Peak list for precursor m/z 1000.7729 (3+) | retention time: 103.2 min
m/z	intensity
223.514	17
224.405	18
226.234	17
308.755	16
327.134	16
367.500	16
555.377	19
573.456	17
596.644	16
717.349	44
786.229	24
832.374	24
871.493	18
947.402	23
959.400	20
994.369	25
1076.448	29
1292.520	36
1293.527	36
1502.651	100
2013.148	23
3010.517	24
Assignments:
- y6, 717.349
- y7, 832.374
- y8, 947.402
- y9, 1076.448
- y11, 1292.520
- y13, 1502.651
- b8, 959.400
- YY internal, 327.134
- y11 iso1, 1293.527
Assignment: LLC(+57.02)QEEGEYYNVPISEEDDGNEELR
Confidence: good, 90%
PTMs: carbamidomethylation on C3; Calculated monoisotopic mass: 2999.2978 Da; Precursor error: -0.3 ppm; Matched intensity: 57%; Bond coverage: 7 of 24; Protein match: Protein kinase C (PRKCA, A0A671UE76); Position in protein: 275-299; Protein's organism: Sparus aurata

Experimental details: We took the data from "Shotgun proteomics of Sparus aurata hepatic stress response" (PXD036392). The sample originates from Sparus aurata. Peptides were generated by digestion with trypsin. MS instrument: Q Exactive.